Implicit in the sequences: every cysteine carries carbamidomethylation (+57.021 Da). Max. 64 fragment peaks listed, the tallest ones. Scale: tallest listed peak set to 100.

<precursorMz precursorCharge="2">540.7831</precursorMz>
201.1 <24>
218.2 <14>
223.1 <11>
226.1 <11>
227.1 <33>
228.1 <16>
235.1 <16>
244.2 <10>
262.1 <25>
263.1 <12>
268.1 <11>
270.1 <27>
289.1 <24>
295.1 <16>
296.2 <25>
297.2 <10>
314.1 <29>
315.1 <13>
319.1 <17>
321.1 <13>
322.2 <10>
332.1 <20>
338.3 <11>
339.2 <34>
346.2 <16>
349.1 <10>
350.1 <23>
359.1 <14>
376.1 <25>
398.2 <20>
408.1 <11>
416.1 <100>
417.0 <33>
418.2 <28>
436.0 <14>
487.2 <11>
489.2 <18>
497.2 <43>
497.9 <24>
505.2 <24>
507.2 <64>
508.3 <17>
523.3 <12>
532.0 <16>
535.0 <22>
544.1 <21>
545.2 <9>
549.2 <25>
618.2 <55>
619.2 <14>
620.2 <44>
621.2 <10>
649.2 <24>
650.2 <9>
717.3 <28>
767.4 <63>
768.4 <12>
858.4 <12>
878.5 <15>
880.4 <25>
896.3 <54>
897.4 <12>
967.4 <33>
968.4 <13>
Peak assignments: 618.2 -> y5 | 967.4 -> y8 | 717.3 -> y6 | 880.4 -> y7 | 376.1 -> y3 | 262.1 -> y2 | 505.2 -> y4 | 201.1 -> b2 | 532.0 -> parent-H2O^2+ | 346.2 -> b3-H2O | 359.1 -> y3-NH3 or y6^2+ | 619.2 -> y5 isotope | 968.4 -> y8 isotope | 487.2 -> y4-H2O
First choice: ISYVLENDK - 99%
PTMs: none; Formula: C48H77N11O17; Mass error: +1.6 ppm; Intensity explained: 22%; Bonds covered: 7 of 8; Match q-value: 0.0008; Precursor neutral mass: 1079.552 Da

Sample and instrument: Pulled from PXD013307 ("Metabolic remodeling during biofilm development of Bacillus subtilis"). Species: Bacillus subtilis subsp. subtilis NCIB 3610 = ATCC 6051 = DSM 10. Recorded for this sample: strain: NCIB 3610; material: pellicle biofilm cells; time: 32 h. Peptides were produced with trypsin as the protease. These are HCD spectra. Fragment masses are of low resolution, good to about 0.5 m/z.